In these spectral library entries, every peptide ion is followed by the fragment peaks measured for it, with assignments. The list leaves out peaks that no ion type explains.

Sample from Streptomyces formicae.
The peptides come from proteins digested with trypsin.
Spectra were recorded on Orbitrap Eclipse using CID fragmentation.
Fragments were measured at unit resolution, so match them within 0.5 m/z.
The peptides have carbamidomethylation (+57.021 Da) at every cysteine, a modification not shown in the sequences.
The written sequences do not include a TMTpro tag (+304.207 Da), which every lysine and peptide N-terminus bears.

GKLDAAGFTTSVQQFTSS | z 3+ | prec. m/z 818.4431
547.30, 155 [b5++]
582.77, 232 [b6++]
684.95, 773 [b8++]
697.31, 999 [y6]
735.44, 267 [b9++]
785.90, 435 [b10++]
829.37, 119 [b11++]
869.97, 386 [b12-H2O++]
878.94, 965 [b12++]
942.98, 601 [b13++]
1007.02, 662 [b14++]
1080.57, 627 [b15++]
1085.46, 219 [y10]
Match probability: 99%

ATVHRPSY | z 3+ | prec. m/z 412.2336
330.10, 576 [y5++]
357.23, 125 [b4++]
366.20, 151 [y3]
376.25, 102 [b1]
379.67, 60 [y6++]
406.28, 999 [parent-H2O+++]
435.25, 180 [b5++]
459.30, 86 [b2-H2O]
477.25, 339 [b2]
522.23, 227 [y4]
523.24, 75 [y4 M+1]
527.28, 99 [b7++]
576.37, 338 [b3]
577.35, 63 [b3 M+1]
659.36, 366 [y5]
660.37, 116 [y5 M+1]
Match probability: 99%

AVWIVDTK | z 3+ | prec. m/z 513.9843
276.70, 35 [y2++]
375.20, 158 [y4-NH3++ or y4-H2O++]
383.68, 82 [y4++]
387.74, 669 [b4++]
437.30, 999 [b5++]
440.23, 72 [y5++]
451.34, 432 [y1]
452.27, 60 [y1 M+1]
475.28, 38 [b2]
494.88, 196 [b6++]
508.00, 261 [parent-H2O+++]
545.26, 408 [b7++]
552.31, 278 [y2]
553.42, 33 [y2 M+1]
649.36, 521 [y3-H2O]
661.39, 305 [b3]
662.32, 94 [b3 M+1]
667.35, 401 [y3]
668.36, 79 [y3 M+1]
748.42, 180 [y4-H2O]
749.48, 55 [y4-H2O M+1]
766.48, 65 [y4]
774.44, 474 [b4]
775.41, 169 [b4 M+1]
873.43, 94 [b5]
874.53, 48 [b5 M+1]
Match probability: 99%